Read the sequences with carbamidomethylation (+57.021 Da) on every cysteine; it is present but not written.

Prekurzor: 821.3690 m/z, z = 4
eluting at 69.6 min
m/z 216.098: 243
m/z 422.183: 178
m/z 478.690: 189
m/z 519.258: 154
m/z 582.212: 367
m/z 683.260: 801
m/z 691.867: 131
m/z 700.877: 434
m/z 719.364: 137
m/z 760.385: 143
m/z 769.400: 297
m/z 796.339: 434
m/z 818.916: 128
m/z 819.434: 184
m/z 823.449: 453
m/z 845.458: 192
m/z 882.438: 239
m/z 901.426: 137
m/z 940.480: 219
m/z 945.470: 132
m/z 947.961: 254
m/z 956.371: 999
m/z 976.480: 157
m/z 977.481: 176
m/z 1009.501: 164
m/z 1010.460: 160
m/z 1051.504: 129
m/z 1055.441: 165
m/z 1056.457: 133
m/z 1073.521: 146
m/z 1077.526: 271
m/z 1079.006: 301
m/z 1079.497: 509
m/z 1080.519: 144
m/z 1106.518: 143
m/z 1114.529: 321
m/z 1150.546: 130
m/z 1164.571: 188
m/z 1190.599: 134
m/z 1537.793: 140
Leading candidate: VDTEDIEKKPESFFTQFDAVCLTCCSR
Conf.: fairly confident, 90%
Modifications: only the fixed ones; Molecular formula: C140H216N36O49S3; Error: -6.4 ppm; Intensity explained: 40%; Bond coverage: 8 of 26; Organism: Homo sapiens; Order taken from the database: V1-Q16, F17-D18, C25-R27
Interpreted peaks: 956.37 y7, 683.26 y5, 796.34 y6, 582.21 y4, 1114.53 b19^2+, 1079.01 b18^2+, 947.96 b16^2+, 478.69 y7^2+, 422.18 y3, 1055.44 y8

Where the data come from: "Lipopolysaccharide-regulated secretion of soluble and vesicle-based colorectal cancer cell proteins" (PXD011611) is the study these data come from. The analysed material came from Homo sapiens. Experimental condition: health: colorectal cancer. The protein sample was treated with trypsin for digestion. MS instrument: Q Exactive | fragmentation: HCD.